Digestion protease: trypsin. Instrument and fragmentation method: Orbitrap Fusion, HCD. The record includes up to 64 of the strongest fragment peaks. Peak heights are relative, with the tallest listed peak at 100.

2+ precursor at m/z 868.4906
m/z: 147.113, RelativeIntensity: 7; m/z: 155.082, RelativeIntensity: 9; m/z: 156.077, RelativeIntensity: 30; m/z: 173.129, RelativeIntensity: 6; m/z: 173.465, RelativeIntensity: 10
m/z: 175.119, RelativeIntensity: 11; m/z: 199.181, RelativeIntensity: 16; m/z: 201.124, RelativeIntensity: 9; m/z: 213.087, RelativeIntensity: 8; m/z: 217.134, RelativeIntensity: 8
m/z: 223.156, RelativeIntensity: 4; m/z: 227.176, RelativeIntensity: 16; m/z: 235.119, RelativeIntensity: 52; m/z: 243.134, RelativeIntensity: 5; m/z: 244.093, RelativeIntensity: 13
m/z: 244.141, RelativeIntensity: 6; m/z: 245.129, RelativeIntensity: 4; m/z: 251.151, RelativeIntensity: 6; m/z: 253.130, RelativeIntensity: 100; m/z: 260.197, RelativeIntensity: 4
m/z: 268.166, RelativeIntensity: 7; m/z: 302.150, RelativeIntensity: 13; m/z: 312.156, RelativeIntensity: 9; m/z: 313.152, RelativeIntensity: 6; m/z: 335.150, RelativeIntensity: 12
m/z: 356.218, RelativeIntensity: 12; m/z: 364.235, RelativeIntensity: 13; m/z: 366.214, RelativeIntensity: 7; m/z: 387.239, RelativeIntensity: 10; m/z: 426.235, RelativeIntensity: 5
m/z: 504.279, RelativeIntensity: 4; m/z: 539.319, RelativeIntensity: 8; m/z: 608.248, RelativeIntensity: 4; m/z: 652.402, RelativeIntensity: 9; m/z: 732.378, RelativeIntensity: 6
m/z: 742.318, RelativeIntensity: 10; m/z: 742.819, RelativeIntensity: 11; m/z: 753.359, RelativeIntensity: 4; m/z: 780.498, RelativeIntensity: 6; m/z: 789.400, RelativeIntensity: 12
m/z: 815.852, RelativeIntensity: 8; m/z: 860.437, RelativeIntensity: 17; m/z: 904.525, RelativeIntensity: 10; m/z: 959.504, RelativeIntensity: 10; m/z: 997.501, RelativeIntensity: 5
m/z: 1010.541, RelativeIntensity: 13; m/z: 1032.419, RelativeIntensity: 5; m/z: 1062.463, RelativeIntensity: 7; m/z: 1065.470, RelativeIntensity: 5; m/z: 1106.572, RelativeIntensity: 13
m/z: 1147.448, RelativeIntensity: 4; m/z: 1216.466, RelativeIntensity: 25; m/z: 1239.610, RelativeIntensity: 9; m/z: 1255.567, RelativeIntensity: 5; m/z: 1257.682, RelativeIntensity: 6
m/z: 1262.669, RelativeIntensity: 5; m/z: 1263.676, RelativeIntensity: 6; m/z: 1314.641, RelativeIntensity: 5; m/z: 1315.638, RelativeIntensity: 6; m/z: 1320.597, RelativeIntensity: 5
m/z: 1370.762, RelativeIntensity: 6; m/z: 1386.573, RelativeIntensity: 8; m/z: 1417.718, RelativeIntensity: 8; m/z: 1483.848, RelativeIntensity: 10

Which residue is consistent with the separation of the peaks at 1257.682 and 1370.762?
Delta = 113.080; match: leucine or isoleucine (L/I) (residue mass 113.084).

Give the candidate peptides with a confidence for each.
ILEFNSKPNTLLLPH
Chance of being right: 0.99
Close rivals: none

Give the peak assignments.
156.077 y1, 199.181 a2, 227.176 b2, 235.119 y2-H2O, 253.130 y2, 313.152 PNT internal, 356.218 b3, 366.214 y3, 426.235 PNTL internal, 539.319 PNTLL internal, 652.402 PNTLLL internal, 904.525 y8, 1257.682 b11, 1370.762 b12, 1483.848 b13

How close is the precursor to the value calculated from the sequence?
From the calculated m/z, 868.4907, an error of -0.1 ppm follows.

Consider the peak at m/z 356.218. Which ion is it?
Assignment for m/z 356.218: b3, i.e. the first 3 residues (ILE), charge 1+.

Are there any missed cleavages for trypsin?
Missed sites: 0.